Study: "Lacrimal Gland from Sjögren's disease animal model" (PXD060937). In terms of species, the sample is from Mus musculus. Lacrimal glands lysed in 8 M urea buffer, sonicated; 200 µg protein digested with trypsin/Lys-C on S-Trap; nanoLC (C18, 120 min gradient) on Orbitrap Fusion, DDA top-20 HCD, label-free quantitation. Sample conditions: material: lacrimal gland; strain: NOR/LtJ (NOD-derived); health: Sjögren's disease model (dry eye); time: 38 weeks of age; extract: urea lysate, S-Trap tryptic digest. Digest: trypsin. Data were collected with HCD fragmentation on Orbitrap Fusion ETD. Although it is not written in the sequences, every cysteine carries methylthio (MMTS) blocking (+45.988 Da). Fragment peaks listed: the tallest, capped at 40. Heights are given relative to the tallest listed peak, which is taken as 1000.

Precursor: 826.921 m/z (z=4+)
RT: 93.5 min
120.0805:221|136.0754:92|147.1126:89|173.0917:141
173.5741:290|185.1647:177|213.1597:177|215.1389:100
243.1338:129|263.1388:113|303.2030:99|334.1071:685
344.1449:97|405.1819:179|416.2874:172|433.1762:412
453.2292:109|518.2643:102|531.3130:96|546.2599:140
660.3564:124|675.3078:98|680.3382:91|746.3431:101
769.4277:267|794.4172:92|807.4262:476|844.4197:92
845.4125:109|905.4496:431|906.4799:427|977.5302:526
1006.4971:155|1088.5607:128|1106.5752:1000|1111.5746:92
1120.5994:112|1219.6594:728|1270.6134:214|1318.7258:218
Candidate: LEAFTQATPVPLEFVQQAQSLTPQDYNLR
Chance of being right: 60%
Also possible: another sequence or form (prob. 40%)
Observed mass: 3303.655 Da
Annotation:
- 120.08: immonium F
- 136.08: immonium Y
- 215.14: a2
- 243.13: b2
- 453.23: y7++
- 680.34: y5
- 844.42: b8-H2O
- 845.41: b8-NH3
- 905.45: y7
- 1006.50: y8
Probable second peptide in the scan: ADM(+15.99)VIEAVFEDLGVK (2+, m/z 826.42): y1 147.11, y3 303.20, b3 334.11, y4 416.29, b4 433.18, y5 531.31, b5 546.26, y6 660.36, b6 675.31, b7 746.34, y7 807.43, y9 977.53, y10 1106.58, y11 1219.66, y12 1318.73